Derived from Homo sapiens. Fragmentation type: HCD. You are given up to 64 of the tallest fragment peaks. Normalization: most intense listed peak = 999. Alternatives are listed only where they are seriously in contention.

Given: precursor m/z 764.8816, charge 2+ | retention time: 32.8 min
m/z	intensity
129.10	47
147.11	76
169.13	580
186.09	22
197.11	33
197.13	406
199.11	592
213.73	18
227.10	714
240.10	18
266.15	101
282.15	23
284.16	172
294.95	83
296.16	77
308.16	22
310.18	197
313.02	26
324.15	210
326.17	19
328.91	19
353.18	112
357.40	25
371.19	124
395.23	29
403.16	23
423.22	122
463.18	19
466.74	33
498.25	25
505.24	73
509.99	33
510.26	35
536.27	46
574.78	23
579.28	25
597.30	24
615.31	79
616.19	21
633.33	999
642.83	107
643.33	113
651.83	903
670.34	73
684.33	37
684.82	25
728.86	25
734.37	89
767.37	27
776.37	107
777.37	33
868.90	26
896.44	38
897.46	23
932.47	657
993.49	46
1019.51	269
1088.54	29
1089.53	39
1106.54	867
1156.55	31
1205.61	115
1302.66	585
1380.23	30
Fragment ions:
147.11: y(1)+
310.18: y(2)+
536.27: y(4)+
633.33: y(5)+
734.37: y(6)+
932.47: y(8)+
466.74: y(8)++
1019.51: y(9)+
1106.54: y(10)+
1205.61: y(11)+
1302.66: y(12)+
651.83: y(12)++
227.10: b(2)+
324.15: b(3)+
423.22: b(4)+
510.26: b(5)+
896.44: b(9)+
993.49: b(10)+
129.10: y(1)-H2O+
615.31: y(5)-H2O+
642.83: y(12)-H2O++
579.28: b(6)-H2O+
199.11: a(2)+
296.16: a(3)+
395.23: a(4)+
169.13: int PV-CO
197.13: int PV
266.15: int PVS-H2O
284.16: int PVS
308.16: int EPV-H2O
326.17: int EPV
371.19: int PVSS
643.33: y(12)-H2O++ iso1
Suggested sequence: PEPVSSPTTPPEYK
Conf.: high, 99%
Elemental formula: C69H105N15O24
Calculated mass: 1527.7457 Da
Backbone bonds with an ion: 10 of 13
Source protein: Cerebellar degeneration-related protein 2 (CDR2, Q01850)
Measured neutral mass: 1527.749 Da